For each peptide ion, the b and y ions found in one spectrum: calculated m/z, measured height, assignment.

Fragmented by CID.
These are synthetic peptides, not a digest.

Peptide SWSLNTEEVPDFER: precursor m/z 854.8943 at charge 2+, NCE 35
274.1186 [0.010] (b2)
304.1616 [0.010] (y2)
451.2299 [0.040] (y3)
566.2569 [0.020] (y4)
588.2776 [0.010] (b5)
663.3097 [1.000] (y5)
689.3253 [0.020] (b6)
718.3386 [0.040] (y12++)
762.3781 [0.160] (y6)
818.3679 [0.020] (b7)
891.4207 [0.120] (y7)
947.4105 [0.030] (b8)
1020.4633 [0.080] (y8)
1046.4789 [0.220] (b9)
1121.5110 [0.080] (y9)
1235.5538 [0.080] (y10)
1348.6379 [0.020] (y11)
1405.6271 [0.020] (b12)
1435.6699 [0.050] (y12)
1534.6697 [0.020] (b13)

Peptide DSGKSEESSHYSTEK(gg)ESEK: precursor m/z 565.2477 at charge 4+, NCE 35
203.0663 [0.060] (b2)
276.1554 [0.030] (y2)
302.6323 [0.020] (b6++)
363.1874 [0.330] (y3)
367.1536 [0.010] (b7++)
367.6876 [0.250] (y5++)
388.1827 [0.030] (b4)
403.1669 [0.010] (b11+++)
432.2089 [0.030] (y6++)
451.2090 [0.040] (y10+++)
454.1856 [0.020] (b9++)
465.8601 [0.010] (b13+++)
475.2147 [0.050] (b5)
480.2197 [0.020] (y11+++)
482.7327 [0.040] (y7++)
492.2300 [0.460] (y4)
508.8744 [0.180] (b14+++)
522.7151 [0.190] (b10++)
526.2487 [0.060] (y8++)
589.5870 [0.230] (b15+++)
595.2587 [0.070] (y14+++)
604.2573 [0.180] (b6)
607.7804 [0.080] (y9++)
624.2694 [0.060] (y15+++)
632.6012 [0.130] (b16+++)
647.7628 [0.090] (b12++)
661.6119 [0.090] (b17+++)
666.9678 [0.150] (y16+++)
676.3099 [0.100] (y10++)
685.9749 [1.000] (y17+++)
698.2866 [0.320] (b13++)
704.6260 [0.150] (b18+++)
719.8259 [0.050] (y11++)
733.2999 [0.080] (b7)
734.3679 [0.370] (y5)
762.8079 [0.430] (b14++)
763.3419 [0.400] (y12++)
820.3319 [0.020] (b8)
827.8632 [0.050] (y13++)
863.4105 [0.040] (y6)
883.8768 [0.030] (b15++)
907.3640 [0.030] (b9)
935.9005 [0.050] (y15++)
964.4582 [0.010] (y7)
1044.4229 [0.010] (b10)

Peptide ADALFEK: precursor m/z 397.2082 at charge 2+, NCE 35
147.1128 [0.070] (y1)
187.0713 [0.360] (b2)
258.1085 [0.170] (b3)
268.6576 [0.030] (y4++)
276.1554 [0.060] (y2)
304.1761 [0.030] (y5++)
361.6896 [0.030] (y6++)
371.1925 [0.110] (b4)
423.2238 [0.540] (y3)
518.2609 [0.040] (b5)
536.3079 [0.260] (y4)
607.3450 [1.000] (y5)
647.3035 [0.070] (b6)
722.3719 [0.110] (y6)

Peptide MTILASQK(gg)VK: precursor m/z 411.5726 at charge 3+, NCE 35
147.1128 [0.200] (y1)
233.0954 [0.330] (b2)
244.6632 [0.170] (y3++)
246.1812 [0.640] (y2)
308.6925 [0.230] (y4++)
346.1795 [0.080] (b3)
352.2085 [0.410] (y5++)
387.7271 [0.520] (y6++)
444.2691 [0.310] (y7++)
459.2636 [0.210] (b4)
488.3191 [0.790] (y3)
494.2682 [0.220] (b8++)
500.8111 [0.960] (y8++)
530.3007 [0.340] (b5)
543.8024 [0.160] (b9++)
551.3350 [1.000] (y9++)
616.3777 [0.230] (y4)
617.3327 [0.120] (b6)
703.4097 [0.130] (y5)
745.3913 [0.040] (b7)
774.4468 [0.150] (y6)
887.5309 [0.060] (y7)

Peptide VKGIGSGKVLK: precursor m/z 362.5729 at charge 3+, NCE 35
130.6021 [0.030] (y2++)
143.0997 [0.040] (b3++)
147.1128 [0.030] (y1)
228.1707 [0.040] (b2)
316.2105 [0.010] (y6++)
344.7213 [0.060] (y7++)
398.2762 [0.010] (b4)
401.2633 [0.020] (y8++)
413.7609 [0.030] (b9++)
429.7740 [1.000] (y9++)
470.3029 [0.090] (b10++)
487.3603 [0.020] (y4)
493.8215 [0.220] (y10++)
542.3297 [0.020] (b6)
544.3817 [0.010] (y5)
688.4352 [0.080] (y7)

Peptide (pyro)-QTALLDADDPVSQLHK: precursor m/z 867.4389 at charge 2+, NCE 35
284.1241 [0.040] (b3)
397.2082 [0.430] (b4)
462.2509 [0.010] (y8++)
510.2922 [0.290] (b5)
519.7643 [0.010] (y9++)
525.3143 [0.060] (y4)
555.2829 [0.070] (y10++)
612.3464 [0.250] (y5)
625.3192 [0.170] (b6)
669.3384 [0.170] (y12++)
696.3563 [0.090] (b7)
711.4148 [0.030] (y6)
725.8804 [0.110] (y13++)
761.3990 [0.040] (y14++)
808.4676 [1.000] (y7)
811.3832 [0.030] (b8)
923.4945 [0.310] (y8)
926.4102 [0.030] (b9)
1023.4630 [0.040] (b10)
1038.5215 [0.300] (y9)
1109.5586 [0.390] (y10)
1122.5314 [0.020] (b11)
1224.5854 [0.530] (y11)
1337.6219 [0.110] (b13)
1450.7061 [0.040] (b14)
1587.7649 [0.150] (b15)

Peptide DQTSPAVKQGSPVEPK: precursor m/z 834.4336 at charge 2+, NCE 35
244.0928 [0.260] (b2)
345.1405 [0.030] (b3)
373.2082 [0.060] (y3)
414.2165 [0.140] (b8++)
432.1725 [0.020] (b4)
472.2766 [0.010] (y4)
485.2718 [0.020] (y9++)
506.7565 [0.020] (b10++)
529.2253 [0.020] (b5)
534.8060 [0.040] (y10++)
569.3293 [0.380] (y5)
570.3246 [0.080] (y11++)
598.7990 [0.020] (b12++)
600.2624 [0.050] (b6)
618.8510 [0.700] (y12++)
656.3614 [0.080] (y6)
662.3670 [0.440] (y13++)
699.3308 [0.220] (b7)
713.3828 [0.790] (y7)
761.3808 [0.030] (b15++)
776.9201 [0.770] (y15++)
841.4414 [0.150] (y8)
955.4843 [0.180] (b9)
969.5364 [0.740] (y9)
1012.5058 [0.050] (b10)
1068.6047 [0.180] (y10)
1099.5378 [0.200] (b11)
1139.6418 [0.080] (y11)
1236.6947 [0.910] (y12)
1295.6591 [0.120] (b13)
1323.7267 [0.120] (y13)
1424.7015 [1.000] (b14)

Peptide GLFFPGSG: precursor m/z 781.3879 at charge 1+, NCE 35
317.1456 [1.000] (y4)
318.1812 [0.110] (b3)
464.2140 [0.320] (y5)
465.2496 [0.140] (b4)
562.3024 [0.080] (b5)
611.2824 [0.080] (y6)
619.3239 [0.090] (b6)
706.3559 [0.380] (b7)

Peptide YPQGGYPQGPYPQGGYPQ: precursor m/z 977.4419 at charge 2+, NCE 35
389.1819 [0.015] (b3)
407.1925 [0.044] (y3)
503.2249 [0.015] (b5)
649.2940 [0.029] (y6)
666.2882 [0.044] (b6)
746.3468 [0.088] (y7)
763.3409 [0.029] (b7)
891.3995 [0.191] (b8)
948.4210 [0.103] (b9)
1006.4629 [0.073] (y9)
1045.4738 [0.029] (b10)
1063.4844 [0.103] (y10)
1191.5430 [0.015] (y11)
1208.5371 [0.103] (b11)
1288.5957 [0.059] (y12)
1433.6484 [0.044] (b13)
1451.6591 [0.147] (y13)
1490.6699 [0.015] (b14)
1547.6914 [0.029] (b15)
1693.7605 [0.059] (y16)
1710.7546 [1.000] (b16)

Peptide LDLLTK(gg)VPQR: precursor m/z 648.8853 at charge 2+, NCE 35
229.1183 [0.020] (b2)
303.1775 [0.020] (y2)
342.2024 [0.200] (b3)
371.2219 [0.010] (y5++)
399.7396 [0.020] (b6++)
400.2303 [1.000] (y3)
421.7458 [0.070] (y6++)
449.2738 [0.010] (b7++)
455.2864 [0.080] (b4)
478.2878 [0.130] (y7++)
499.2987 [0.380] (y4)
534.8298 [0.210] (y8++)
556.3341 [0.130] (b5)
561.8295 [0.040] (b9++)
592.3433 [0.110] (y9++)
741.4366 [0.240] (y5)
798.4720 [0.220] (b6)
842.4843 [0.460] (y6)
897.5404 [0.620] (b7)
955.5684 [0.110] (y7)
994.5931 [0.020] (b8)
1068.6523 [0.020] (y8)
1122.6517 [0.050] (b9)

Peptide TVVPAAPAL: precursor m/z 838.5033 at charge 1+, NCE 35
300.1918 [0.080] (y3)
371.2289 [0.040] (y4)
468.2816 [0.010] (b5)
539.3188 [1.000] (y6)
638.3872 [0.090] (y7)
707.4086 [0.050] (b8)